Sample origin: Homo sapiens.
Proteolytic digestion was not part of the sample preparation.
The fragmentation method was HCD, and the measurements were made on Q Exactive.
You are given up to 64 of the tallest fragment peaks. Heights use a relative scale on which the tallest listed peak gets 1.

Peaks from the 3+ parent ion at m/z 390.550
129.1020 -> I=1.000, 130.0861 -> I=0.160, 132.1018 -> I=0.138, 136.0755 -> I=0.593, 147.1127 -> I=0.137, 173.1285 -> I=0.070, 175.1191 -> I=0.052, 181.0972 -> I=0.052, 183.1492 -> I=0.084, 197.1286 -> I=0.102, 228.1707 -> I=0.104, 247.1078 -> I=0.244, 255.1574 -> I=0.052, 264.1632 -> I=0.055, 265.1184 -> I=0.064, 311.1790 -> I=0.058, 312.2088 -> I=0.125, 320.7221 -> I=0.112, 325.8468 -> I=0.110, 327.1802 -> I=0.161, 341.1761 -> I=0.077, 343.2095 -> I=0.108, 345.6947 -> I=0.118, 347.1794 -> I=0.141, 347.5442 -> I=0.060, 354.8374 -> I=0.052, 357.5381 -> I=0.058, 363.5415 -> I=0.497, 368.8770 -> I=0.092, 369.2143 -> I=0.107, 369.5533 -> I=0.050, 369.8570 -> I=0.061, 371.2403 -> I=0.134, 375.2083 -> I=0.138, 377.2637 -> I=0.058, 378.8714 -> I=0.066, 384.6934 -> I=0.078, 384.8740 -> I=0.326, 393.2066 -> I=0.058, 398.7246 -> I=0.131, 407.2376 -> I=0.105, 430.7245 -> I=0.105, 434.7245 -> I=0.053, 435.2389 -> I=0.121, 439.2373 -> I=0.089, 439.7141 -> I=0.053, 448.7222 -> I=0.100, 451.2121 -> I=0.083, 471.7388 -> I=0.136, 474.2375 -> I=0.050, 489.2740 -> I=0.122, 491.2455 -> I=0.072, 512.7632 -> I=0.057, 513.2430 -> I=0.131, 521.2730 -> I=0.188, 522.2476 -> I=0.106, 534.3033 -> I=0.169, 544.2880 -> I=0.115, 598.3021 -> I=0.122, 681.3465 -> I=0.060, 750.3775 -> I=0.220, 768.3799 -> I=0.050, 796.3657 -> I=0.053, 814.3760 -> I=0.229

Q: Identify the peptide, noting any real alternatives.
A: KVKSEYM(+15.99)RL
Chance of being right: 0.99

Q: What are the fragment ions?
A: 132.1018 y1, 435.2389 y3, 598.3021 y4, 814.3760 y6, 471.7388 y7^2, 521.2730 y8^2, 228.1707 b2, 371.2403 y3-CH4SO, 534.3033 y4-CH4SO, 750.3775 y6-CH4SO, 796.3657 y6-H2O, 489.2740 y8-CH4SO^2, 512.7632 y8-NH3^2, 369.2143 precursor-CH4SO^3, 384.8740 precursor-NH3^3, 136.0755 Y immonium

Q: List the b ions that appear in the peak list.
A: b2.

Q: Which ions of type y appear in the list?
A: y1, y3, y4, y6, y7 and y8.

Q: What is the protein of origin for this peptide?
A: Histone-lysine N-methyltransferase EZH1 (EZH1, Q92800), residues 18 to 26.